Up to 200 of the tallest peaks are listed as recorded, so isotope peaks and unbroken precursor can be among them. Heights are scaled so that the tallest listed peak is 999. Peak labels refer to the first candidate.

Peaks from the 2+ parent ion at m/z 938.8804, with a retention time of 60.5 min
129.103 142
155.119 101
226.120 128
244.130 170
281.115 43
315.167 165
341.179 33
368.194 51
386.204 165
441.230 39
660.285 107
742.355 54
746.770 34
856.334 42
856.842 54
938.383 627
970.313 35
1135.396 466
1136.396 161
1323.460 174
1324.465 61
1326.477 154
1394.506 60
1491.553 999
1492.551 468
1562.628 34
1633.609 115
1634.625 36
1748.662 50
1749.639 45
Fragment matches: y12 1135.40, y14 1323.46, y15 1394.51, y16 1491.55, y18 1633.61, y19 1748.66, b2 244.13, b3 315.17, b4 386.20, b8 742.36, b19(2+) 856.33, b2-H2O 226.12, b4-H2O 368.19, b19(2+) 13C 856.84, y12 13C 1136.40, y14 13C 1324.47, y16 13C 1492.55, y18 13C 1634.63
Best candidate: KDAAPAGMPGGMGGMGGMDF with a sodium ion in place of a proton (+21.982 Da) (unlocalised) (40%) or something unlisted (60%)
Measured neutral mass: 1875.746 Da

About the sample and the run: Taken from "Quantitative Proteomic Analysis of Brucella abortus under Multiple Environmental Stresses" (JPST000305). The sample was prepared from Brucella abortus. Sample details: strain: 104-M; material: cells. Digested with trypsin. Which instrument? Q Exactive.